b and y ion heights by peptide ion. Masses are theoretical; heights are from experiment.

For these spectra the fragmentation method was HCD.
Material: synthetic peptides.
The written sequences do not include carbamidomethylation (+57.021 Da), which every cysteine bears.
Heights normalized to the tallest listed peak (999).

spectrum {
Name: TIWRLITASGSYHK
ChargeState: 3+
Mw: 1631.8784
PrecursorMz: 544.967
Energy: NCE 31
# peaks
147.1128 ... 250 [y(1)]
215.1390 ... 160 [b(2)]
279.1634 ... 30 [b(4)^2]
284.1717 ... 70 [y(2)]
335.7054 ... 30 [b(5)^2]
339.6639 ... 70 [y(6)^2]
375.1825 ... 40 [y(7)^2]
425.7063 ... 30 [y(8)^2]
442.7713 ... 30 [b(7)^2]
534.2671 ... 30 [y(4)]
557.3195 ... 50 [b(4)]
591.2885 ... 120 [y(5)]
670.4035 ... 200 [b(5)]
678.3206 ... 270 [y(6)]
709.8806 ... 999 [y(12)^2]
749.3577 ... 150 [y(7)]
766.4226 ... 50 [y(13)^2]
783.4875 ... 110 [b(6)]
850.4053 ... 190 [y(8)]
884.5353 ... 50 [b(7)]
955.5724 ... 40 [b(8)]
}

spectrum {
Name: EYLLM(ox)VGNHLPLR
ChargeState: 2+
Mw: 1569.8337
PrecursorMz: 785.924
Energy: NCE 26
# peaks
175.1190 ... 400 [y(1)]
293.1132 ... 333 [b(2)]
385.2558 ... 999 [y(3)]
406.1973 ... 333 [b(3)]
498.3398 ... 266 [y(4)]
526.7871 ... 133 [y(9)^2]
583.3292 ... 200 [y(10)^2]
639.8712 ... 400 [y(11)^2]
721.4028 ... 200 [y(12)^2]
749.4417 ... 67 [y(6)]
806.4631 ... 533 [y(7)]
822.4066 ... 266 [b(7)]
905.5316 ... 466 [y(8)]
1052.5670 ... 533 [y(9)]
1073.5084 ... 133 [b(9)]
1165.6510 ... 133 [y(10)]
1186.5925 ... 333 [b(10)]
}

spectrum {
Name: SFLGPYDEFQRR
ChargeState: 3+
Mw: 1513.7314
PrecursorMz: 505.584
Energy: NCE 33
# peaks
175.1190 ... 50 [y(1)]
235.1077 ... 190 [b(2)]
303.6772 ... 10 [y(4)^2]
348.1918 ... 10 [b(3)]
368.1985 ... 140 [y(5)^2]
425.7119 ... 20 [y(6)^2]
507.2436 ... 30 [y(7)^2]
555.7700 ... 200 [y(8)^2]
584.2807 ... 819 [y(9)^2]
606.3470 ... 10 [y(4)]
640.8228 ... 999 [y(10)^2]
714.3569 ... 20 [y(11)^2]
735.3896 ... 20 [y(5)]
}

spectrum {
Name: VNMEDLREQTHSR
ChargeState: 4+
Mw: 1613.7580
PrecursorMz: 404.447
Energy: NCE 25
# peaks
175.1190 ... 40 [y(1)]
200.1086 ... 20 [y(3)^2]
214.1186 ... 110 [b(2)]
250.6324 ... 10 [y(4)^2]
262.1510 ... 50 [y(2)]
342.8528 ... 500 [y(8)^3]
381.1951 ... 50 [y(9)^3]
399.2099 ... 70 [y(3)]
424.2093 ... 70 [y(10)^3]
457.2336 ... 60 [y(7)^2]
467.8895 ... 330 [y(11)^3]
480.8894 ... 50 [b(12)^3]
494.2318 ... 90 [b(8)^2]
505.9038 ... 100 [y(12)^3]
513.7756 ... 400 [y(8)^2]
571.2891 ... 629 [y(9)^2]
589.2286 ... 10 [b(5)]
628.3162 ... 20 [y(5)]
635.8104 ... 999 [y(10)^2]
701.3306 ... 120 [y(11)^2]
757.3588 ... 10 [y(6)]
}